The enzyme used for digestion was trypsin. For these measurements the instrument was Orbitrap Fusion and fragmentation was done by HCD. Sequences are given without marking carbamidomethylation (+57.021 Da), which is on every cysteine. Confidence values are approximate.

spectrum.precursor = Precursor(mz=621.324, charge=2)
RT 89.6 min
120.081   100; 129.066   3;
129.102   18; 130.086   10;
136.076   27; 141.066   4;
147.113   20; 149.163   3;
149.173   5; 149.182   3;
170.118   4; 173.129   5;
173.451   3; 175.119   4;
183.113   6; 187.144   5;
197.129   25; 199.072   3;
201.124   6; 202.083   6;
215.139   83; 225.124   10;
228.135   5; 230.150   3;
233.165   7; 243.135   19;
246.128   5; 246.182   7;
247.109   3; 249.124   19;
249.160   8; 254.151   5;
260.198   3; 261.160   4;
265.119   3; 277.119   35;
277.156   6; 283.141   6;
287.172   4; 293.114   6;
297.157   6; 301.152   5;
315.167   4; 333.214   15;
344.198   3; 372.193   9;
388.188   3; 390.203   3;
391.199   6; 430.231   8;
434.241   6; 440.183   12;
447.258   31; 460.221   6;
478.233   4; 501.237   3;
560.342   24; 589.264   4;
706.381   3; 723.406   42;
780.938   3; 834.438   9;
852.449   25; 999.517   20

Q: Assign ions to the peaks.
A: 120.081 imm F, 129.102 y1-H2O, 130.086 y1-NH3, 136.076 imm Y, 147.113 y1, 202.083 int. NS, 215.139 a2, 225.124 b2-H2O, 228.135 int. IN, 233.165 int. LF-CO, 243.135 b2, 246.182 y2, 249.124 int. FE-CO, 249.160 int. YI-CO, 261.160 int. LF, 265.119 int. EY-CO, 277.119 int. FE, 277.156 int. YI, 283.141 int. NSV-H2O, 293.114 int. EY, 297.157 int. INS-H2O, 301.152 int. NSV, 315.167 int. INS, 333.214 y3, 372.193 b3-H2O, 390.203 b3, 391.199 int. YIN, 430.231 y4-NH3, 440.183 int. FEY, 447.258 y4, 478.233 int. YINS, 501.237 b4-H2O, 560.342 y5, 706.381 y6-NH3, 723.406 y6, 834.438 y7-H2O, 852.449 y7, 999.517 y8

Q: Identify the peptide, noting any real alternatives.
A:
1. ELFEYINSVK: confident